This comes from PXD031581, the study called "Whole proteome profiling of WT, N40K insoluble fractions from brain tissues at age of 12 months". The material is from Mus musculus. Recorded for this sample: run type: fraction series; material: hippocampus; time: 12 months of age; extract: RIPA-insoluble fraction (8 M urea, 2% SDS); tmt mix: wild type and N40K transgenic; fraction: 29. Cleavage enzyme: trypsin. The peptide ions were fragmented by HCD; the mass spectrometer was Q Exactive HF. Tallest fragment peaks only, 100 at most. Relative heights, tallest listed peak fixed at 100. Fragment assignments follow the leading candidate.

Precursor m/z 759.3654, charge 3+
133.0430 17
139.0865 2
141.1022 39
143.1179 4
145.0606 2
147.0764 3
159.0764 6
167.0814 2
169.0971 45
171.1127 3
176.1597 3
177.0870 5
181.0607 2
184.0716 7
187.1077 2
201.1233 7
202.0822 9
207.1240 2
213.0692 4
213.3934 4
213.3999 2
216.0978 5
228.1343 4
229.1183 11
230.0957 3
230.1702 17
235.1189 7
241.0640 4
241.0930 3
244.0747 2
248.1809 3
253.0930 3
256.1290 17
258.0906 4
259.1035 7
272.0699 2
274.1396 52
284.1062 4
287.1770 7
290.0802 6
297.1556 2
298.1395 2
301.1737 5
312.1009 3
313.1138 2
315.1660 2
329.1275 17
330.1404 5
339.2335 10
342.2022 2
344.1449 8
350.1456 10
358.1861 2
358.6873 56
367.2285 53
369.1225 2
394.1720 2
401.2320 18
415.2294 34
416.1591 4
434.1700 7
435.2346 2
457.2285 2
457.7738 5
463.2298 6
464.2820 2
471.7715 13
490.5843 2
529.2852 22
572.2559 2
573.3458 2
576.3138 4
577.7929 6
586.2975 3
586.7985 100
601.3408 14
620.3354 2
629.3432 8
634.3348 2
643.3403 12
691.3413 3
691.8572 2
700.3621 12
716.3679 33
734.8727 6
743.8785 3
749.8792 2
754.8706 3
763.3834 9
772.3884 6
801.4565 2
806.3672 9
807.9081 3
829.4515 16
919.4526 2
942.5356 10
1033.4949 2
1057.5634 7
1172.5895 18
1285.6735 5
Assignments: {"177.09": "y2 +AS", "274.14": "y3 +P", "434.17": "y4 +C(cam)", "367.23": "b1 +(tmt)-H", "464.28": "b2 +P", "601.34": "b3 +H", "301.17": "b3 2+", "716.37": "b4 +D", "358.69": "b4 2+", "829.45": "b5 +I", "415.23": "b5 2+", "942.54": "b6 +I", "471.77": "b6 2+", "1057.56": "b7 +D", "529.29": "b7 2+", "1172.59": "b8 +D", "586.80": "b8 2+", "1285.67": "b9 +I", "643.34": "b9 2+", "700.36": "b10 2+ +N", "743.88": "b11 2+ +S", "772.39": "b12 2+ +G", "807.91": "b13 2+ +A", "159.08": "y2-H2O", "256.13": "y3-H2O", "416.16": "y4-H2O", "577.79": "b8-H2O 2+", "634.33": "b9-H2O 2+", "734.87": "b11-H2O 2+", "763.38": "b12-H2O 2+", "339.23": "a1", "573.35": "a3", "801.46": "a5", "141.10": "int(PA-CO)", "143.12": "int(AV-CO)", "145.06": "int(SG)", "169.10": "int(PA)", "171.11": "int(AV)", "184.07": "int(NS-H2O)", "201.12": "int(DI-CO)", "202.08": "int(NS)", "207.12": "int(PH-CO)", "216.10": "int(SGA)", "228.13": "int(IN)", "229.12": "int(DI)", "230.10": "int(C(cam)P-CO)", "235.12": "int(PH)", "241.09": "int(NSG-H2O)", "253.09": "int(HD)", "258.09": "int(C(cam)P)", "259.10": "int(NSG)", "272.07": "int(EC(cam)-H2O)", "290.08": "int(EC(cam))", "297.16": "int(INS-H2O)", "315.17": "int(INS)", "329.13": "int(C(cam)PA)", "330.14": "int(NSGA)", "342.20": "int(DII)", "344.14": "int(IDD)", "350.15": "int(PHD)", "457.23": "int(DIID)", "463.23": "int(PHDI)", "576.31": "int(PHDII)", "691.34": "int(PHDIID)", "133.04": "imm. C(cam)", "230.17": "intact tag"}
ID: (tmt)-HPHDIIDDINSGAVEC(cam)PAS, confident
Mods: a TMT 6/10/11-plex tag on the N-terminus and carbamidomethylation on C16 | Chemical formula: C93[13C]4H151N26[15N]O34S | Monoisotopic mass: 2275.0742 Da | Matched intensity: 87% | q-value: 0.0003 | Residues the ladder does not order: V14-E15, A18-S19